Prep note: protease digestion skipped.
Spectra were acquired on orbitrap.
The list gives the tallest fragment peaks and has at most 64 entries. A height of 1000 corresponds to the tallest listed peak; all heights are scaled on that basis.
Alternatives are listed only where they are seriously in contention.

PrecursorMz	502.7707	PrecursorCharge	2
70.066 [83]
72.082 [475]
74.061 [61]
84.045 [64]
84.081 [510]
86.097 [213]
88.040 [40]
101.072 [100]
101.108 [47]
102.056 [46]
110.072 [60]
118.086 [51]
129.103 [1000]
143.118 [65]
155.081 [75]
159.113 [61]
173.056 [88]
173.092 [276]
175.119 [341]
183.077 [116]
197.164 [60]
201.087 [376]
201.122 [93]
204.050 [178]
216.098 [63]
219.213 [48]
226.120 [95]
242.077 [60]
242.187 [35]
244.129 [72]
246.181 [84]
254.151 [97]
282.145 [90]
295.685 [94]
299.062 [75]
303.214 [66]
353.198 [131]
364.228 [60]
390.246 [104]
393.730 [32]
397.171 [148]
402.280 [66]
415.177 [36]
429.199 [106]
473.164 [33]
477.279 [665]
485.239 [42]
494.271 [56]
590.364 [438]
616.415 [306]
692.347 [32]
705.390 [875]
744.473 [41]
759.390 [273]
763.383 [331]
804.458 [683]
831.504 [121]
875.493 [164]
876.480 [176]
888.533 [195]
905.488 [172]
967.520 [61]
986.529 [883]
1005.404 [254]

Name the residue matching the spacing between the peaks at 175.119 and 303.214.
Taking the difference yields 128.095, in agreement with lysine (K), residue mass 128.095.

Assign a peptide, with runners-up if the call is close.
EAVDISSKR
Estimated confidence: secure
Close rivals: n/a

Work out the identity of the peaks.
[(72.082, "imm. V"), (84.045, "imm. E-H2O"), (84.081, "imm. K-NH3"), (86.097, "imm. L/I"), (88.040, "imm. D"), (101.108, "imm. K"), (102.056, "a1"), (173.092, "a2"), (175.119, "y1"), (183.077, "b2-H2O"), (201.087, "b2"), (201.122, "internal IS"), (282.145, "b3-H2O"), (295.685, "y5++"), (303.214, "y2"), (353.198, "y6++"), (390.246, "y3"), (393.730, "y7-H2O++"), (397.171, "b4-H2O"), (477.279, "y4"), (590.364, "y5"), (705.390, "y6"), (804.458, "y7"), (875.493, "y8")]

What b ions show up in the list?
b2.

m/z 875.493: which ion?
m/z 875.493 is y8: the last 8 residues (AVDISSKR), charge 1+.

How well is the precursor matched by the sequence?
The calculated m/z comes out at 502.7722, for an error of -3.0 ppm.

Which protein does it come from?
Zinc finger protein 578 (ZNF578, Q96N58), residues 61 to 69.